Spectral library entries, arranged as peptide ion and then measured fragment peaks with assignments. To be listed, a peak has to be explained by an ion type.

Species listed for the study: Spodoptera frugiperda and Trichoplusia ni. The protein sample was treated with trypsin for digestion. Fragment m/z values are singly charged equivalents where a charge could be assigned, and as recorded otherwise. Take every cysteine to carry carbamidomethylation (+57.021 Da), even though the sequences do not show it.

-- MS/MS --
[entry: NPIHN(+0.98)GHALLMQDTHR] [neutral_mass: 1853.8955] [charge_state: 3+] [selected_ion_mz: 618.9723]
n | M/Z | norm. int. | ion
1 | 175.119 | 0.23 | y1+
2 | 212.101 | 0.05 | b2+
3 | 307.176 | 0.05 | b3-H2O+
4 | 308.161 | 0.15 | b3-NH3+
5 | 325.187 | 0.16 | b3+
6 | 412.696 | 0.05 | b8-H2O++
7 | 413.227 | 0.19 | y3+
8 | 462.243 | 0.05 | b4+
9 | 469.733 | 0.05 | b9-NH3++
10 | 528.252 | 0.26 | y4+
11 | 613.293 | 0.15 | parent-NH3+++
12 | 656.311 | 0.69 | y5+
13 | 743.357 | 0.24 | a7+
14 | 771.351 | 0.39 | b7+
15 | 787.353 | 1.00 | y6+
16 | 822.413 | 0.06 | y14++
17 | 842.389 | 0.74 | b8+
18 | 900.439 | 0.90 | y7+
19 | 927.483 | 0.11 | a9+
20 | 955.474 | 0.40 | b9+
21 | 1013.518 | 0.36 | y8+
22 | 1084.561 | 0.30 | y9+
23 | 1278.643 | 0.11 | y11+
24 | 1393.666 | 0.51 | y12+
25 | 1530.730 | 0.77 | y13+
Chance of being right: 0.98

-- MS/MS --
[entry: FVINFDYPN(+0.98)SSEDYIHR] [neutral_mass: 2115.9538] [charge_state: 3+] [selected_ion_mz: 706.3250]
n | M/Z | norm. int. | ion
1 | 120.081 | 0.18 | immonium F
2 | 136.076 | 0.09 | immonium Y
3 | 175.119 | 0.06 | y1+
4 | 200.140 | 0.01 | int. IN-CO
5 | 213.088 | 0.02 | int. PN(+0.98)
6 | 219.149 | 0.27 | a2+
7 | 228.136 | 0.07 | int. IN
8 | 234.123 | 0.05 | int. NF-CO
9 | 247.144 | 0.14 | b2+
10 | 262.119 | 0.09 | int. NF
11 | 312.178 | 0.04 | y2+
12 | 360.229 | 0.01 | b3+
13 | 377.146 | 0.07 | int. NFD
14 | 425.266 | 0.02 | y3+
15 | 426.165 | 0.01 | int. FDY
16 | 503.727 | 0.01 | y8++
17 | 540.213 | 0.01 | int. NFDY
18 | 561.241 | 0.01 | y9++
19 | 588.329 | 0.11 | y4+
20 | 600.772 | 0.02 | y10-H2O++
21 | 703.352 | 0.08 | y5+
22 | 919.434 | 0.09 | y7+
23 | 1006.460 | 0.17 | y8+
24 | 1103.484 | 0.01 | y9-H2O+
25 | 1121.487 | 0.16 | y9+
26 | 1200.532 | 0.09 | y10-H2O+
27 | 1218.538 | 1.00 | y10+
28 | 1381.611 | 0.09 | y11+
Chance of being right: 0.99